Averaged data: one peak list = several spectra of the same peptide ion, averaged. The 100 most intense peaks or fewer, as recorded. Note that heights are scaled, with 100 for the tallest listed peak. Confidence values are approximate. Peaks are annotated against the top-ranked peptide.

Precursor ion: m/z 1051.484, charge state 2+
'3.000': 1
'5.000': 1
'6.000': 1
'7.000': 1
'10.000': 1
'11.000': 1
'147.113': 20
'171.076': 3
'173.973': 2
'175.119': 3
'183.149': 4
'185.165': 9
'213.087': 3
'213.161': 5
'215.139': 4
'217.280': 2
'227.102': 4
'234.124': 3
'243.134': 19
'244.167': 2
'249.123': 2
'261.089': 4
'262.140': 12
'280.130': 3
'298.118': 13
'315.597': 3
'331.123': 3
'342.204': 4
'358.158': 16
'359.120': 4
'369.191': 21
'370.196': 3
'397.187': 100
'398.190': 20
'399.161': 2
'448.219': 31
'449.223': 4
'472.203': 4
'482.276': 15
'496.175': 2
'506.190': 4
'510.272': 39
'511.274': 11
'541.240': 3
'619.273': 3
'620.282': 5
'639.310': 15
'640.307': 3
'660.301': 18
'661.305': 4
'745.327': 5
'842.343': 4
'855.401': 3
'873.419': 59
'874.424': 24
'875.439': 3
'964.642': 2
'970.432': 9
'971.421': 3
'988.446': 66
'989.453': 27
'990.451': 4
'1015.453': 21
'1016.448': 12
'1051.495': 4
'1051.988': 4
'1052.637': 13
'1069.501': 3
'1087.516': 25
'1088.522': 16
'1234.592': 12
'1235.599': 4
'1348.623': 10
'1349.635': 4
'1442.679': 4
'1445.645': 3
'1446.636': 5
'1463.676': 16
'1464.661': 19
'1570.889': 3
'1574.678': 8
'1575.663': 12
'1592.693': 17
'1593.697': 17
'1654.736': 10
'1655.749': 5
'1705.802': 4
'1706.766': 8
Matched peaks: 147.11 [y1], 185.17 [internal VI-CO], 213.09 [internal PD], 213.16 [internal VI], 215.14 [internal IE-CO], 243.13 [internal IE], 262.14 [y2], 298.12 [b2], 342.20 [internal VIE], 358.16 [internal IED], 359.12 [internal EDN], 369.19 [a3], 370.20 [a3 M+1], 397.19 [b3], 398.19 [b3 M+1], 399.16 [internal PDW], 448.22 [y3], 449.22 [y3 M+1], 472.20 [internal IEDN], 482.28 [a4], 506.19 [internal EDNF], 510.27 [b4], 511.27 [b4 M+1], 639.31 [b5], 640.31 [b5 M+1], 660.30 [y5], 661.31 [y5 M+1], 855.40 [y7-H2O], 873.42 [y7], 874.42 [y7 M+1], 875.44 [y7 M+2], 970.43 [y8-H2O], 971.42 [y8-NH3], 988.45 [y8], 989.45 [y8 M+1], 990.45 [y8 M+2], 1015.45 [b8], 1016.45 [b8 M+1], 1051.50 [parent²⁺], 1051.99 [parent²⁺ M+1], 1069.50 [y9-H2O], 1087.52 [y9], 1088.52 [y9 M+1], 1234.59 [y10], 1235.60 [y10 M+1], 1348.62 [y11], 1349.64 [y11 M+1], 1442.68 [b12], 1445.65 [y12-H2O], 1446.64 [y12-NH3], 1463.68 [y12], 1464.66 [y12 M+1], 1574.68 [y13-H2O], 1575.66 [y13-NH3], 1592.69 [y13], 1593.70 [y13 M+1], 1654.74 [b14], 1655.75 [b14 M+1], 1705.80 [y14]
Potential peptides: {"Q(pyro)WVIEDNFVN(deam)GRPDWDK": "near certain"}
Modifications: cyclisation to pyroglutamate on Q1 and deamidation on N10
Bond coverage: 13 of 16
Protein: D-mannonate oxidoreductase (uxuB, P39160)
Order not fixed by the main ion series: Q1-W2, G11-R12, P13-D14

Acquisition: Biological source: Escherichia coli. MS/MS fragmentation: HCD.